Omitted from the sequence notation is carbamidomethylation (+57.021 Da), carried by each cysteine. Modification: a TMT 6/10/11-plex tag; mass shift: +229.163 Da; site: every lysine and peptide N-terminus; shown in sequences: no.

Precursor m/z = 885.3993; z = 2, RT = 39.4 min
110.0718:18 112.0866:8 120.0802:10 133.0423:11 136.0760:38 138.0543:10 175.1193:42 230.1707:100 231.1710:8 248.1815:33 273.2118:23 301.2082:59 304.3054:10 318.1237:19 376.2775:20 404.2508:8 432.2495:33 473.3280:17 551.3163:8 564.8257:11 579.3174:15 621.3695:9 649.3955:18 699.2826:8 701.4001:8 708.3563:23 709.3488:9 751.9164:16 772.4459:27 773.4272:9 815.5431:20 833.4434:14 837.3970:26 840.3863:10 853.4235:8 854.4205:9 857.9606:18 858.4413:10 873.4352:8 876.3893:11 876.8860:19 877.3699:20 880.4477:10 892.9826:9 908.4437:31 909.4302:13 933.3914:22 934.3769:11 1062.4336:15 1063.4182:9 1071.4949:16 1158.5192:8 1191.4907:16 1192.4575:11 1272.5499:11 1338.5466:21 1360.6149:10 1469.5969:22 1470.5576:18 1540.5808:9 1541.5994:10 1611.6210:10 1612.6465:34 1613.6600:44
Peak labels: y1 +R (175.12), y5 (699.28), y7 +AY (933.39), y8 +E (1062.43), y9 +E (1191.49), y10 +F (1338.55), y11 +M (1469.60), b1 +A (301.21), b2 +M (432.25), b3 +F (579.32), b4 +E (708.36), b5 +E (837.40), b6 +A (908.44), b7 +Y (1071.49), b8 +S (1158.52), y2-NH3 (318.12), a1 (273.21), a2 (404.25), a3 (551.32), a6 (880.45), parent-H2O(2+) (876.39), parent-NH3(2+) (876.89), imm(R-NH3) (112.09), imm(F) (120.08), imm(C(cam)) (133.04), imm(Y) (136.08), cleaved tag (230.17)
Peptide candidates:
#1 AMFEEAYSNYCR (0.99)
Modified residues: only the fixed ones | Formula: C74[13C]4H113N18[15N]O24S2 | Calculated monoisotopic mass: 1768.7752 Da | Intensity explained: 54% | Protein match: Atypical kinase COQ8A, mitochondrial (Coq8a, Q5BJQ0) | Residues: 632-643 | Organism: Rattus norvegicus | Measured neutral mass: 1768.784 Da | Order not shown by the fragments: N9-C11

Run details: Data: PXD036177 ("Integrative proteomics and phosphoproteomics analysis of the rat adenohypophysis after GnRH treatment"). Sample source (organism): Rattus norvegicus. Conditions of this sample: material: adenohypophysis; multiplexed conditions: negative control and GnRH (gonadorelin) treated. enzyme=trypsin. Acquisition details: instrument Q Exactive HF, fragmentation HCD.